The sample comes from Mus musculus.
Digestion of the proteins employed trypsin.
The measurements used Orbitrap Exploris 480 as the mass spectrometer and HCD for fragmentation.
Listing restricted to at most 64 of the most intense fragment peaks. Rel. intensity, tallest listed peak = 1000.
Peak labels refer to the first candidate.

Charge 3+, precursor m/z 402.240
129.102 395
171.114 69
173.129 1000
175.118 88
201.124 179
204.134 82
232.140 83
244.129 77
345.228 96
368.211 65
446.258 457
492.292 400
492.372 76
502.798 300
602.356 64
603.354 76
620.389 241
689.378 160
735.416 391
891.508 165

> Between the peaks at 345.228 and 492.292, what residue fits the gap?
Peak-to-peak difference 147.064; matches phenylalanine (F), residue mass 147.068.

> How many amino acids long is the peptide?
It contains 11 residues.

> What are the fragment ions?
y1+ +R 175.118
y2+ +G 232.140
y3+ +L 345.228
y4+ +F 492.292
y5+ +K 620.389
y6+ +D 735.416
y6++ 368.211
y8+ +GV 891.508
y8++ 446.258
y9++ +I 502.798
b2+ +SL 201.124
y5-NH3+ 603.354
a2+ 173.129
int. IG 171.114
int. DK 244.129

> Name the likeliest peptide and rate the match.
SLIGVDKFLGR
Est. probability: 0.99
Alternatives: -

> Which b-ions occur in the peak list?
b2.

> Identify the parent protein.
Rab11 family-interacting protein 5 (Rab11fip5, Q8R361), residues 116 to 126.